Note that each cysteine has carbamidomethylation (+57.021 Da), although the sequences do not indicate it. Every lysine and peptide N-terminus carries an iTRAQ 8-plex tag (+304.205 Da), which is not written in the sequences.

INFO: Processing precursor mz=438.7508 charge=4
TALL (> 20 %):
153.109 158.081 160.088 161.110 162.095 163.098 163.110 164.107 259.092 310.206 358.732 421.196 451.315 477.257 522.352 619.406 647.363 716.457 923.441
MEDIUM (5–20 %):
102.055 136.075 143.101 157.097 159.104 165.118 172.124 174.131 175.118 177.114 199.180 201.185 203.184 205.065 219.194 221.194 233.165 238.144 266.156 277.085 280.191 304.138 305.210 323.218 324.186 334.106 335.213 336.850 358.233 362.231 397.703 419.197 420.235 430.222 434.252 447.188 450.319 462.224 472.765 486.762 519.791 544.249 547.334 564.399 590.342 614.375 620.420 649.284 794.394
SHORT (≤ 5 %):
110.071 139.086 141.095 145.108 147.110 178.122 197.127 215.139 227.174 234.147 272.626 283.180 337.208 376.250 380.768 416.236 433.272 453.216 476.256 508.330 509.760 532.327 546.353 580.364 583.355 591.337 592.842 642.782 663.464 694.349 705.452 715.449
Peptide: GDLGM[Oxidation]EIPPAK
Probability correct: 0.99
Elemental formula: C63[13C]14H130N18[15N]2O23S
Precursor error: -0.4 ppm
Share of listed intensity explained: 46%
Bond coverage: 10 of 10
Protein match: Pyruvate kinase (PK3, Q2TSW8)
Species: Phaeodactylum tricornutum
Measured neutral mass: 1750.974 Da
Annotation: {"358.732": "y4^2", "451.315": "y1", "477.257": "b2", "716.457": "y4", "923.441": "b6", "619.406": "y3", "647.363": "b4", "522.352": "y2", "310.206": "y3^2", "334.106": "int(GM[Oxidation]E)", "590.342": "b3", "794.394": "b5", "305.210": "intact tag", "102.055": "Imm-E", "277.085": "int(M[Oxidation]E)", "362.231": "b1", "205.065": "int(GM[Oxidation])", "447.188": "int(LGM[Oxidation]E)"}

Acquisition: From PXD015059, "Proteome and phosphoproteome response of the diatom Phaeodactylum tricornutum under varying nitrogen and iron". Sample source (organism): Phaeodactylum tricornutum. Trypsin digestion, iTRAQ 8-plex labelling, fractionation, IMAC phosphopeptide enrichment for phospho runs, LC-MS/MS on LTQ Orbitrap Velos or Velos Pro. Experimental condition: material: cells. Peptides were produced with trypsin as the protease. The experiment used LTQ Orbitrap Velos as its mass spectrometer.